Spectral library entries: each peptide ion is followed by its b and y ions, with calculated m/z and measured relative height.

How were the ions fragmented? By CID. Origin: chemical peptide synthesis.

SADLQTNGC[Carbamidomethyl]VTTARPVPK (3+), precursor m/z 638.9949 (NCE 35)
244.166 1 y_2
274.103 22 b_3
334.216 1 y_6++
343.234 1 y_3
384.740 2 y_7++
387.187 14 b_4
435.264 3 y_8++
440.287 2 y_4
484.798 1 y_9++
515.246 12 b_5
564.813 3 y_10++
593.324 14 y_11++
596.388 2 y_5
616.294 7 b_6
650.346 27 y_12++
667.425 1 y_6
700.869 100 y_13++
730.337 1 b_7
738.349 1 b_14++
764.899 100 y_14++
768.473 1 y_7
787.358 1 b_8
821.441 35 y_15++
836.410 3 b_16++
878.954 80 y_16++
884.936 1 b_17++
914.473 1 y_17++
947.389 1 b_9
968.589 1 y_9
1046.457 1 b_10
1147.505 1 b_11

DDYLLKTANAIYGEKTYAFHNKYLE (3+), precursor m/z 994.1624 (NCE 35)
394.124 22 b_3
402.206 2 y_6++
424.208 3 y_3
425.221 4 b_7++
507.209 21 b_4
511.259 2 y_8++
552.303 7 y_4
553.280 8 b_10++
620.293 25 b_5
643.314 6 y_10++
666.346 16 y_5
691.354 6 b_12++
707.362 11 y_11++
748.388 13 b_6
771.883 4 y_12++
784.386 20 b_14++
800.394 20 y_13++
803.405 20 y_6
848.433 15 b_15++
849.435 20 b_7
881.925 12 y_14++
898.957 25 b_16++
920.472 100 b_8
938.467 26 y_15++
950.473 34 y_7
973.986 23 y_16++
980.489 13 b_17++
1021.510 14 y_8
1031.007 12 y_17++
1034.515 12 b_9
1066.526 33 y_18++
1089.541 9 b_19++
1105.552 9 b_10
1117.050 93 y_19++
1158.071 19 b_20++
1181.097 26 y_20++
1184.573 20 y_9
1215.092 19 b_21++
1218.636 10 b_11
1237.639 46 y_21++
1279.140 10 b_22++
1285.621 18 y_10
1360.671 7 b_23++
1375.713 3 y_23++
1381.700 6 b_12
1413.716 8 y_11
1438.721 4 b_13
1542.759 3 y_12
1567.764 7 b_14
1599.780 5 y_13
1695.859 2 b_15
1762.844 3 y_14

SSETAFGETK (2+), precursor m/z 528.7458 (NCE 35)
175.071 13 b_2
248.160 21 y_2
304.114 8 b_3
326.669 1 y_6++
377.193 10 y_7++
377.203 10 y_3
405.162 22 b_4
434.225 58 y_4
441.714 28 y_8++
476.199 43 b_5
485.230 7 y_9++
581.293 100 y_5
623.267 20 b_6
652.330 47 y_6
680.289 5 b_7
753.378 69 y_7
809.331 15 b_8
882.420 60 y_8
910.379 8 b_9
969.452 1 y_9

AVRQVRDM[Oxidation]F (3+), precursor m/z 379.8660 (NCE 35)
164.111 1 b_3++
166.086 5 y_1
171.113 1 b_2
228.140 1 b_4++
277.674 1 b_5++
313.122 1 y_2
327.214 1 b_3
342.163 1 y_5++
406.192 1 y_6++
413.238 5 b_7++
428.149 1 y_3
455.272 1 b_4
486.756 100 b_8++
533.777 2 y_8++
554.341 1 b_5
584.250 1 y_4
683.318 1 y_5
811.377 1 y_6